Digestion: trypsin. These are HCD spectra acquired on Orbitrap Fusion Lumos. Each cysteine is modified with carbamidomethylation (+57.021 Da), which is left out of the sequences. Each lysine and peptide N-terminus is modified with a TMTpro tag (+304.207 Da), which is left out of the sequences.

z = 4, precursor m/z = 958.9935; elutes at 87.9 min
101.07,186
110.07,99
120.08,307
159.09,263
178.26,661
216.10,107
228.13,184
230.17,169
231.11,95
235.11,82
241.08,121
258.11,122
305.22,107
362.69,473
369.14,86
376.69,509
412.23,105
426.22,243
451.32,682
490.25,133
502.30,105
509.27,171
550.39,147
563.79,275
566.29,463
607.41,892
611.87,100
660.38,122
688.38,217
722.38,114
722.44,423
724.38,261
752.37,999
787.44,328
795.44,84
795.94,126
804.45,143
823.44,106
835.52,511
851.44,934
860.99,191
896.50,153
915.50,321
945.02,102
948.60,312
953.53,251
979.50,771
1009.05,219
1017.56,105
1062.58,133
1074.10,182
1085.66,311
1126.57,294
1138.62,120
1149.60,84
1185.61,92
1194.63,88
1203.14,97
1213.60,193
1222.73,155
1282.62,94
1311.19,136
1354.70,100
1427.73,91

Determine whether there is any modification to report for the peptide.
Yes. On the peptide: oxidation on M2.

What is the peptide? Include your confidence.
GM[Oxidation]GWVQFSSQEELQNALQQEHHIIDGVK - firm

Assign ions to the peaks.
451.32 is y1; 550.39 is y2; 607.41 is y3; 722.44 is y4; 835.52 is y5; 948.60 is y6; 1085.66 is y7; 1222.73 is y8; 611.87 is y8²⁺; 804.45 is y11²⁺; 860.99 is y12²⁺; 896.50 is y13²⁺; 953.53 is y14²⁺; 1017.56 is y15²⁺; 1074.10 is y16²⁺; 1138.62 is y17²⁺; 1203.14 is y18²⁺; 1427.73 is y22²⁺; 509.27 is b2; 566.29 is b3; 752.37 is b4; 851.44 is b5; 979.50 is b6; 1126.57 is b7; 1213.60 is b8; 795.44 is y11-H2O²⁺; 795.94 is y11-NH3²⁺; 945.02 is y14-NH3²⁺; 1009.05 is y15-NH3²⁺; 1194.63 is y18-NH3²⁺; 502.30 is b3-CH4SO; 688.38 is b4-CH4SO; 787.44 is b5-CH4SO; 915.50 is b6-CH4SO; 1062.58 is b7-CH4SO; 1149.60 is b8-CH4SO; 1282.62 is b9-H2O; 724.38 is a4; 823.44 is a5; 1185.61 is a8; 216.10 is int. SQ; 228.13 is int. VQ; 235.11 is int. FS; 258.11 is int. QE; 101.07 is immonium Q; 110.07 is immonium H; 120.08 is immonium F; 159.09 is immonium W; 305.22 is intact tag

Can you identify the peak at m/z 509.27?
Identity of m/z 509.27: b2 - the first 2 residues (GM), charge 1+.

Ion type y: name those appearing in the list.
y1, y2, y3, y4, y5, y6, y7, y8, y11, y12, y13, y14, y15, y16, y17, y18 and y22.